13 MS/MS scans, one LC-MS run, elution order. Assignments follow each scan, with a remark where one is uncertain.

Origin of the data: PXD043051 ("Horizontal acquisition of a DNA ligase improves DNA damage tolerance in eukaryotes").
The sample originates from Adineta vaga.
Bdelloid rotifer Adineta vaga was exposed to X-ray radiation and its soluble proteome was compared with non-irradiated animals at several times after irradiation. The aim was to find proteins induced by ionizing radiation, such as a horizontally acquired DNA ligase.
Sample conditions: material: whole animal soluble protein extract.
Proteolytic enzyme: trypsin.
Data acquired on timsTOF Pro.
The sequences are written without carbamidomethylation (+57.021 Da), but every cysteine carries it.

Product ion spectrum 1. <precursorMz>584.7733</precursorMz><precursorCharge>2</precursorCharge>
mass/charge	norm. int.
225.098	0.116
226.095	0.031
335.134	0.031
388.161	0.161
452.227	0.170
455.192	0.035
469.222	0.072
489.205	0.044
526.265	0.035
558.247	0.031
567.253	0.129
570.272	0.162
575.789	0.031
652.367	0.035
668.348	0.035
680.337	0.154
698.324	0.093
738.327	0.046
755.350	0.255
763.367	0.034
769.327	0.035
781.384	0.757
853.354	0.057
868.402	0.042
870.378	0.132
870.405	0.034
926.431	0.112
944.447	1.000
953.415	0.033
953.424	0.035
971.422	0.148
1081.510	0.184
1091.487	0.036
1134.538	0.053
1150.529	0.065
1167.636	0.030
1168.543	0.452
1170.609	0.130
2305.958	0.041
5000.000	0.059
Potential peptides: {"SHYTIDNYR": "99%"}
Mass error: +1.0 ppm
Intensity explained: 65%
Peaks accounted for: 225.098: b2; 388.161: b3; 452.227: y3; 489.205: b4; 567.253: y4; 680.337: y5; 763.367: y6-H2O; 781.384: y6; 926.431: y7-H2O; 944.447: y7; 1081.510: y8; 1168.543: precursor

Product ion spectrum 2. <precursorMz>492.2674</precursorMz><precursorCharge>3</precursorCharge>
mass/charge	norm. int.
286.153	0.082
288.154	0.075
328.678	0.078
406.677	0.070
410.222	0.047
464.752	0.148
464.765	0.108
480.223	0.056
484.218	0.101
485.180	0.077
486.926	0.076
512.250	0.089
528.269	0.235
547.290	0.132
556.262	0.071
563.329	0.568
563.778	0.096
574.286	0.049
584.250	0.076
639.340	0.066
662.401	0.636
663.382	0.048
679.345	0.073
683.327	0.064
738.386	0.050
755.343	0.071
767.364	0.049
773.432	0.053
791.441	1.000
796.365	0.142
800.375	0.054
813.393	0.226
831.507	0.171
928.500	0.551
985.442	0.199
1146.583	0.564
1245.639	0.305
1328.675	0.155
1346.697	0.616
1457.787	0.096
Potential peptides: {"KTVSMHEVFLQR": "99%"}
Mass error: +2.8 ppm
Intensity explained: 72%
Peaks accounted for: 286.153: y2-NH3; 288.154: int(TVS); 464.752: y7(2+); 485.180: int(SMHE); 547.290: b5; 563.329: y4; 662.401: y5; 773.432: y6-H2O; 791.441: y6; 796.365: b7-NH3; 813.393: b7; 928.500: y7; 1146.583: y9; 1245.639: y10; 1328.675: y11-H2O; 1346.697: y11

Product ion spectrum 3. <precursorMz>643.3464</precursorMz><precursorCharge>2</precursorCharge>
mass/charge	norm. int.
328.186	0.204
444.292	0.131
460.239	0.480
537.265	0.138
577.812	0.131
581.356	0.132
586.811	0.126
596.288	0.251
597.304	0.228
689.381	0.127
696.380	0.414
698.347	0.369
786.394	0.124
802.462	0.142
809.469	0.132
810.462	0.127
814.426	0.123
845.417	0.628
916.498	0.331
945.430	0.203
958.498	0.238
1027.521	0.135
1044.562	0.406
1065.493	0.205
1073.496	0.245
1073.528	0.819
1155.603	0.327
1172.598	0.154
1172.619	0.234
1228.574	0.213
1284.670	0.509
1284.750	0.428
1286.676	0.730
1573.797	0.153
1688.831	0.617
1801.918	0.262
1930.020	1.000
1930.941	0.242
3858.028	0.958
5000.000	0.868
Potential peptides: {"LVDLFTHPESK": "99%"}
Mass error: +5.3 ppm
Intensity explained: 26%
Peaks accounted for: 328.186: b3; 460.239: y4; 537.265: y9(2+); 586.811: y10(2+); 597.304: y5; 689.381: b6; 698.347: y6; 845.417: y7; 958.498: y8; 1073.528: y9; 1172.598: y10

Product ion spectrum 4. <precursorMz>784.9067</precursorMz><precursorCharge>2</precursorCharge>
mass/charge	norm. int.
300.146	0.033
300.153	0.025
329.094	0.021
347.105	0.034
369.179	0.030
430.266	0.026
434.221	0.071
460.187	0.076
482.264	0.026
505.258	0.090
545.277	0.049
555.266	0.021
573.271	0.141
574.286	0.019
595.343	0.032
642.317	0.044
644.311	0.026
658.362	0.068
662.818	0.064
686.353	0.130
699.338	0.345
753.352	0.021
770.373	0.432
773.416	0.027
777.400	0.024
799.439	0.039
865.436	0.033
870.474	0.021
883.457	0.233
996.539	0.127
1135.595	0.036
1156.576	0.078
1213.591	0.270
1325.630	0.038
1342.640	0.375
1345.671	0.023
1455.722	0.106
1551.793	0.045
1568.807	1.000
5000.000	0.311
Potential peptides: {"LIEGCLIAGHAMGAR": "99%"}
Mass error: +1.6 ppm
Intensity explained: 85%
Peaks accounted for: 300.153: int(IEG); 329.094: int(EGC-H2O); 347.105: int(EGC); 434.221: y4; 460.187: int(IEGC); 505.258: y5; 545.277: a5; 555.266: b5-H2O; 573.271: b5; 642.317: y6; 658.362: a6; 662.818: y13-H2O(2+); 686.353: b6; 699.338: y7; 753.352: y8-NH3; 770.373: y8; 799.439: b7; 870.474: b8; 883.457: y9; 996.539: y10; 1135.595: b11; 1156.576: y11; 1213.591: y12; 1342.640: y13; 1455.722: y14; 1568.807: precursor

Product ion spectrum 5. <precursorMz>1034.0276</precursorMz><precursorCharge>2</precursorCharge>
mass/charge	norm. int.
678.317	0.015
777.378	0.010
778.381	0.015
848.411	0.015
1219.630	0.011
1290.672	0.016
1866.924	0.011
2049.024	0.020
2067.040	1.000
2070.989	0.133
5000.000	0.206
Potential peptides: {"LSQGEYVAPEKIEDVYAR": "60%"}
Peaks accounted for: 678.317: b6; 777.378: b7; 848.411: b8; 1219.630: y10; 1290.672: y11; 1866.924: y16; 2067.040: precursor

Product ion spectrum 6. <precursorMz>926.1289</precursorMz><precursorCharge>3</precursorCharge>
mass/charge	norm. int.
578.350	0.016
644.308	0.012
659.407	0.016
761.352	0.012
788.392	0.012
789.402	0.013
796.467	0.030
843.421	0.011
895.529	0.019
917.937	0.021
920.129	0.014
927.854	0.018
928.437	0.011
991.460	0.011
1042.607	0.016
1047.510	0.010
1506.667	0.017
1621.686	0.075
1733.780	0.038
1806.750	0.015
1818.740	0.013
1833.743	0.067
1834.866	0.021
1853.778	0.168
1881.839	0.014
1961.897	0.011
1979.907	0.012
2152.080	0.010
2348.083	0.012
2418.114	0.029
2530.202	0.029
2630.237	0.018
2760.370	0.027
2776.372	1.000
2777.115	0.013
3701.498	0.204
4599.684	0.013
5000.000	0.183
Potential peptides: {"SGYGFIHREDTNEDIFVHQTAIVK": "90%"}
Mass error: +1.2 ppm
Intensity explained: 58%
Peaks accounted for: 578.350: y10(2+); 659.407: y6; 796.467: y7; 895.529: y8; 920.129: precursor-H2O(3+); 1042.607: y9; 1047.510: b9; 1506.667: b13; 1621.686: b14; 1881.839: b16; 2152.080: y18; 2418.114: b21; 2630.237: b23; 2776.372: precursor

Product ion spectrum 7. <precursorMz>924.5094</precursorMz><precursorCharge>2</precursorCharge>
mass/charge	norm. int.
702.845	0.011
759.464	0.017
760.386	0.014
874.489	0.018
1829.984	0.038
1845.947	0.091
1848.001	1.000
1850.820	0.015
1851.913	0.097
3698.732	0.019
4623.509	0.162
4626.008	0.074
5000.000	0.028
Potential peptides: {"KVSSETQTIDSLDALLK": "90%"}
Mass error: +8.4 ppm
Intensity explained: 67%
Peaks accounted for: 702.845: b13(2+); 759.464: y7; 760.386: b7; 874.489: y8; 1848.001: precursor

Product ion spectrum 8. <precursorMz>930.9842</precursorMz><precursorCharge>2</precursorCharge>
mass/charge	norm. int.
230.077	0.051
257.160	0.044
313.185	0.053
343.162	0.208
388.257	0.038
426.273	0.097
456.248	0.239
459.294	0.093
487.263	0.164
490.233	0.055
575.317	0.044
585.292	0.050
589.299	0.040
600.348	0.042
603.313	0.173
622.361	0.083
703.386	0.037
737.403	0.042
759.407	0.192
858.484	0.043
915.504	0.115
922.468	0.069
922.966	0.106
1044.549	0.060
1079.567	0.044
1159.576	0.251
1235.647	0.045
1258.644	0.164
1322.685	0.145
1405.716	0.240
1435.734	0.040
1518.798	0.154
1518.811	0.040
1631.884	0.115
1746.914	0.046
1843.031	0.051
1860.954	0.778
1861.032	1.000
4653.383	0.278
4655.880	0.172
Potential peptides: {"NDILFVDEGVHYAIQK": "99%"}
Mass error: +6.5 ppm
Intensity explained: 56%
Peaks accounted for: 230.077: b2; 257.160: y2-H2O; 313.185: int(AIQ); 343.162: b3; 388.257: y3; 456.248: b4; 459.294: y4; 575.317: a5; 603.313: b5; 622.361: y5; 858.484: y7; 915.504: y8; 922.468: precursor-NH3(2+); 922.966: precursor-NH3(2+)+i; 1044.549: y9; 1159.576: y10; 1258.644: y11; 1405.716: y12; 1518.798: y13; 1631.884: y14; 1746.914: y15; 1860.954: precursor

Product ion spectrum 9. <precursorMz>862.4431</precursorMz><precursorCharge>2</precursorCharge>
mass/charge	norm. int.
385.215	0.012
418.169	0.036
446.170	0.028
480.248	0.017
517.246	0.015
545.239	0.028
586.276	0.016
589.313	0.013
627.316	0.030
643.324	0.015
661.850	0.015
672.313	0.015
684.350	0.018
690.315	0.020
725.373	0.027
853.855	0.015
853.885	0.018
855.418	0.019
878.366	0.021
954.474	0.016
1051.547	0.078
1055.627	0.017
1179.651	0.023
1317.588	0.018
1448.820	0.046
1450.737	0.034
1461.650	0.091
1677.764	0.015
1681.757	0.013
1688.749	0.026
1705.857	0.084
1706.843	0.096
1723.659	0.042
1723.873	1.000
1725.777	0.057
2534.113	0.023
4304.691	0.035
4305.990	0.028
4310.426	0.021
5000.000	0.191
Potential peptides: {"CDGIVKPDIVFFGEK": "90%"}
Mass error: +3.8 ppm
Intensity explained: 54%
Peaks accounted for: 446.170: b4; 480.248: y4; 517.246: a5; 545.239: b5; 627.316: y5; 1051.547: y9; 1179.651: y10; 1448.820: y13; 1723.873: precursor

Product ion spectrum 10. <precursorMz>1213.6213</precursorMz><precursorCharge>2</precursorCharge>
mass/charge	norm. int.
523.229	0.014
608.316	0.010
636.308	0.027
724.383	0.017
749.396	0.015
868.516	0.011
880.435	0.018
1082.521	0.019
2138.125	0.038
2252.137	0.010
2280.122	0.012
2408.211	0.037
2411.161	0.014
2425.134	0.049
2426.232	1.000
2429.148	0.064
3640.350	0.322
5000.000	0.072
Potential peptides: {"SSNPHILMNSPPISLNPFWFK": "90%"}
Mass error: +1.1 ppm
Intensity explained: 66%
Peaks accounted for: 523.229: b5; 608.316: a6; 636.308: b6; 724.383: y5; 749.396: b7; 880.435: b8; 2138.125: y18; 2252.137: y19; 2280.122: b20; 2426.232: precursor

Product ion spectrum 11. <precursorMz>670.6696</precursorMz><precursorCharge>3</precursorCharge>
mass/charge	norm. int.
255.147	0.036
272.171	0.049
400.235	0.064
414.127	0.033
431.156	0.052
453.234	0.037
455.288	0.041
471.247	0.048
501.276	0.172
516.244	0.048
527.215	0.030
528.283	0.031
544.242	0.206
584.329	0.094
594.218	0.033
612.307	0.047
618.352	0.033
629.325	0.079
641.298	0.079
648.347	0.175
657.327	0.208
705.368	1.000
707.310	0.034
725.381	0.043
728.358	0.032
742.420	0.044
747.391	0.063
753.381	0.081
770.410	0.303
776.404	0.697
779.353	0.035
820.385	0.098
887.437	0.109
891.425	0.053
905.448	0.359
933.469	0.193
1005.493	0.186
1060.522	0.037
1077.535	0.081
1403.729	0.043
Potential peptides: {"WEDLILYATEAGFTQPR": "99%"}
Mass error: -1.2 ppm
Intensity explained: 77%
Peaks accounted for: 255.147: y2-NH3; 272.171: y2; 400.235: y3; 431.156: b3; 453.234: y8(2+); 455.288: int(DLIL); 471.247: int(EDLI); 501.276: y4; 516.244: a4; 544.242: b4; 648.347: y5; 657.327: b5; 705.368: y6; 725.381: y13-NH3(2+); 770.410: b6; 776.404: y7; 887.437: y8-H2O; 905.448: y8; 933.469: b7; 1077.535: y10

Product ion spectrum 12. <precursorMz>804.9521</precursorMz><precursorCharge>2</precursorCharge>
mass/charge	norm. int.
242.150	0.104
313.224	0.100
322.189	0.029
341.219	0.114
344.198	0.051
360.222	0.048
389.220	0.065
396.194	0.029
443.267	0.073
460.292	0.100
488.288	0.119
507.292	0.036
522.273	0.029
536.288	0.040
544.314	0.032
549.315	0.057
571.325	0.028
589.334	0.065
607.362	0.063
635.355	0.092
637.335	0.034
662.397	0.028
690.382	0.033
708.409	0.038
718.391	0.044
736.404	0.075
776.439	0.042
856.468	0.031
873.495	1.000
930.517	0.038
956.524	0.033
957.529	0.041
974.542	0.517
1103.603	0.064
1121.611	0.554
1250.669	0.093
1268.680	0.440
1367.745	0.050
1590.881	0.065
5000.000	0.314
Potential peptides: {"AGLVFFTPNINIFR": "99%"}
Mass error: +4.5 ppm
Intensity explained: 79%
Peaks accounted for: 242.150: b3; 313.224: a4; 322.189: y2; 341.219: b4; 396.194: int(FFT); 460.292: a5; 488.288: b5; 549.315: y4; 607.362: a6; 635.355: b6; 662.397: y5; 708.409: a7; 718.391: b7-H2O; 736.404: b7; 776.439: y6; 856.468: y7-NH3; 873.495: y7; 956.524: y8-H2O; 974.542: y8; 1103.603: y9-H2O; 1121.611: y9; 1250.669: y10-H2O; 1268.680: y10; 1367.745: y11

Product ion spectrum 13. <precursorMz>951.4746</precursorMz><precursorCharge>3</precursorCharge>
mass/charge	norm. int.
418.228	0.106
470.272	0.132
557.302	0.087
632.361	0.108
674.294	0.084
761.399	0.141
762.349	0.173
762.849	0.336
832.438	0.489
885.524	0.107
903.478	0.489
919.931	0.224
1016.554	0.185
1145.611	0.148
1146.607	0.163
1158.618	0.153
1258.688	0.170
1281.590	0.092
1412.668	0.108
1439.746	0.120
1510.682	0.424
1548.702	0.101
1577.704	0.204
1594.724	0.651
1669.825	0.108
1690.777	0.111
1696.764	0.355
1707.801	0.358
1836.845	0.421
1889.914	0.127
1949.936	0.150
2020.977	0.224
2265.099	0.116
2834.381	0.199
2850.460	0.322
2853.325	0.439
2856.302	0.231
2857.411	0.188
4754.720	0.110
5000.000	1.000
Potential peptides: {"RVDVSYGGENGFNQAIELAAETLGDVK": "90%"}
Mass error: +1.1 ppm
Intensity explained: 49%
Peaks accounted for: 418.228: y4; 470.272: b4; 557.302: b5; 632.361: y6; 761.399: y7; 762.349: b14(2+); 832.438: y8; 903.478: y9; 1016.554: y10; 1145.611: y11; 1146.607: y11+i; 1258.688: y12; 1281.590: b12; 1577.704: b15-NH3; 1594.724: b15; 1690.777: b16-NH3; 1707.801: b16; 1836.845: b17; 1949.936: b18; 2020.977: b19